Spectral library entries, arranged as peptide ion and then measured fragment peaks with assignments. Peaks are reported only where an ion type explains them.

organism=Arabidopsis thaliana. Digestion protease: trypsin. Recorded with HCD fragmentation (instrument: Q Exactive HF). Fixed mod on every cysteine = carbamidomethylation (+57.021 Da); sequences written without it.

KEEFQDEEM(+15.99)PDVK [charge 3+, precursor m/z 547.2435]
BEGIN PEAKS
101.071=177 = Q immonium
102.056=517 = E immonium
120.081=354 = F immonium
129.102=401 = y1-H2O
130.086=171 = y1-NH3
147.113=263 = y1
213.087=302 = internal PD
217.083=47 = internal DE-CO
227.066=66 = internal DE-H2O
240.134=194 = b2-H2O
245.076=209 = internal DE
246.181=757 = y2
258.144=185 = b2
259.095=39 = internal EE
277.085=74 = internal EM(+15.99)
312.154=142 = internal PDV
361.208=66 = y3
369.176=77 = b3-H2O
387.188=252 = b3
458.261=999 = y4
516.246=118 = b4-H2O
534.256=594 = b4
605.291=656 = y5
662.311=194 = b5
716.327=61 = y6-H2O
760.318=75 = b6-NH3
777.341=256 = b6
863.386=73 = y7
906.383=47 = b7
914.409=61 = y8-CH4SO
978.409=149 = y8
END PEAKS
Reliability: 99%

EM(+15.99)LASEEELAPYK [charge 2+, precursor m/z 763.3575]
BEGIN PEAKS
129.103=241 = y1-H2O
136.076=445 = Y immonium
147.113=111 = y1
213.087=136 = b2-CH4SO
259.075=867 = b2-H2O
261.124=117 = internal M(+15.99)L
277.085=595 = b2
310.176=118 = y2
372.153=694 = b3-H2O
390.168=122 = b3
407.229=999 = y3
443.199=290 = b4-H2O
461.206=87 = b4
478.267=463 = y4
849.434=110 = y7
978.474=108 = y8
1065.516=570 = y9
1136.546=473 = y10
1249.638=153 = y11
END PEAKS
Reliability: 99%

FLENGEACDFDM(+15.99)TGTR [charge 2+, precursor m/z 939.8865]
BEGIN PEAKS
120.081=599 = F immonium
175.119=145 = y1
216.098=484 = internal EN-CO
226.082=67 = internal EN-H2O
233.165=999 = a2
243.134=59 = internal LE
244.092=63 = internal EN
258.109=239 = internal GEA
261.160=758 = b2
301.115=166 = internal ENG
333.189=263 = y3
390.204=238 = b3
434.237=280 = y4
504.248=126 = b4
544.238=118 = b5-NH3
581.270=282 = y5
673.283=171 = b6-NH3
690.311=59 = b6
696.301=250 = y6
779.371=61 = y7-CH4SO
843.366=277 = y7
958.395=377 = y8
1054.422=137 = y9-CH4SO
1118.428=573 = y9
1125.469=207 = y10-CH4SO
1189.462=754 = y10
1311.524=113 = y12-CH4SO
1318.509=165 = y11
1375.531=263 = y12
1489.582=189 = y13
1618.607=134 = y14
END PEAKS
Reliability: 99%

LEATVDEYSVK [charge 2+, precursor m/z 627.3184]
BEGIN PEAKS
102.055=141 = E immonium
129.102=132 = y1-H2O
136.076=193 = Y immonium
147.113=76 = y1
173.092=55 = internal AT
201.123=52 = internal TV
215.139=999 = a2
243.134=894 = b2
314.171=85 = b3
333.214=68 = y3
397.208=56 = b4-H2O
420.208=38 = y7++
496.280=83 = y4
497.249=39 = y9-H2O++
625.312=88 = y5
740.349=320 = y6
839.417=264 = y7
993.494=67 = y9-H2O
1011.501=791 = y9
1140.542=82 = y10
END PEAKS
Reliability: 99%